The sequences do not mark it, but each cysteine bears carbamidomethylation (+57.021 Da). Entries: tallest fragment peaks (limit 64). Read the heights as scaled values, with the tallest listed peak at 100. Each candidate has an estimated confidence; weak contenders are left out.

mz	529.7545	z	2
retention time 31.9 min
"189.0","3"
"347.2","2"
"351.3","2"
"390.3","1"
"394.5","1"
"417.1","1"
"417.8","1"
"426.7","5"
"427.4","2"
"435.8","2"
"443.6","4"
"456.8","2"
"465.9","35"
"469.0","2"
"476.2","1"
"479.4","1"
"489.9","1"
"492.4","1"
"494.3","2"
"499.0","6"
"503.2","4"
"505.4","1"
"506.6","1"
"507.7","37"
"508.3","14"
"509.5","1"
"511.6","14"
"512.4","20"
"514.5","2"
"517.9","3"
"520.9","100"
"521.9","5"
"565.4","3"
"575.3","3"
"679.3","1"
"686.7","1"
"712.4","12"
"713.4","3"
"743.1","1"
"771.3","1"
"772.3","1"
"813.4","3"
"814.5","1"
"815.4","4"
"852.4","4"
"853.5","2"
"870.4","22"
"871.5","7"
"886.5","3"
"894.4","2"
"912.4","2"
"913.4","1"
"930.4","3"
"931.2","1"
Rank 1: GMGTFVDGFK
Conf.: almost certain
Monoisotopic mass: 1057.4903 Da
Explained intensity: 46%
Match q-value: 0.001
What each peak is: b2 (189.0); y3 (351.3); y8-H2O(2+) (426.7); y8(2+) (435.8); prec-H2O(2+) (520.9); b6-H2O (575.3); y6 (712.4); y6 M+1 (713.4); y7 (813.4); y7 M+1 (814.5); y8-H2O (852.4); y8 (870.4); y8 M+1 (871.5)

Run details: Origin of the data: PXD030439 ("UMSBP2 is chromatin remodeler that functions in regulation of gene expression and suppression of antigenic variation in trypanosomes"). Material from Trypanosoma brucei was analysed. Proteolytic enzyme: trypsin. Measured on LTQ Orbitrap (CID). Fragment masses are of low resolution, good to about 0.5 m/z.